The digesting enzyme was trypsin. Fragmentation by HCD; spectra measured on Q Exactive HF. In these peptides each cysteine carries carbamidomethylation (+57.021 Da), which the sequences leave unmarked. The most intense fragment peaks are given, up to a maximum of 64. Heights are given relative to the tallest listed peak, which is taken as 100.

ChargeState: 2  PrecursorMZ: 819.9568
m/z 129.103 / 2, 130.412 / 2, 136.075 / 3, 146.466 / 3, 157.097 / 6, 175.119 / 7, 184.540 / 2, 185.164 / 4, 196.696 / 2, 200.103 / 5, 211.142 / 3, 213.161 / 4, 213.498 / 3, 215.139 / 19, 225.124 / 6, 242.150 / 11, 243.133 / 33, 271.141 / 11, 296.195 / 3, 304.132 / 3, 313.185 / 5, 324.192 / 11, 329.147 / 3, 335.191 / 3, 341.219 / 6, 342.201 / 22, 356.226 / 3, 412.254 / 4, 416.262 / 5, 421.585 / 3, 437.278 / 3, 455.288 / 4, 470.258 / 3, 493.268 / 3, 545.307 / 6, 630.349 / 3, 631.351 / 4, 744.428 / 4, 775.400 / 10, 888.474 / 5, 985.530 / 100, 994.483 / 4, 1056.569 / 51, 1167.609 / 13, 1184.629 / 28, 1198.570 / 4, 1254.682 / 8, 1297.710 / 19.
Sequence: EIVLQAPITEEQIR
Confidence: 99%
Mods: none
Elemental formula: C72H123N19O24
Matched intensity: 82%
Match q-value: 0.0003
Observed mass: 1637.899 Da
Explained peaks:
m/z 129.103 / 2 <?>, 130.412 / 2 <?>, 136.075 / 3 <?>, 146.466 / 3 <?>, 157.097 / 6 <?>, 175.119 / 7 <y1>, 184.540 / 2 <?>, 185.164 / 4 <internal-IV-CO>, 196.696 / 2 <?>, 200.103 / 5 <internal-QA>, 211.142 / 3 <internal-PI>, 213.161 / 4 <internal-IV>, 213.498 / 3 <?>, 215.139 / 19 <a2>, 225.124 / 6 <b2-H2O>, 242.150 / 11 <internal-LQ>, 243.133 / 33 <b2>, 271.141 / 11 <?>, 296.195 / 3 <?>, 304.132 / 3 <?>, 313.185 / 5 <internal-LQA>, 324.192 / 11 <b3-H2O>, 329.147 / 3 <?>, 335.191 / 3 <?>, 341.219 / 6 <internal-VLQ>, 342.201 / 22 <b3>, 356.226 / 3 <?>, 412.254 / 4 <internal-VLQA>, 416.262 / 5 <y3>, 421.585 / 3 <?>, 437.278 / 3 <b4-H2O>, 455.288 / 4 <b4>, 470.258 / 3 <?>, 493.268 / 3 <y8^2>, 545.307 / 6 <y4>, 630.349 / 3 <?>, 631.351 / 4 <?>, 744.428 / 4 <?>, 775.400 / 10 <y6>, 888.474 / 5 <y7>, 985.530 / 100 <y8>, 994.483 / 4 <?>, 1056.569 / 51 <y9>, 1167.609 / 13 <y10-NH3>, 1184.629 / 28 <y10>, 1198.570 / 4 <?>, 1254.682 / 8 <?>, 1297.710 / 19 <y11>.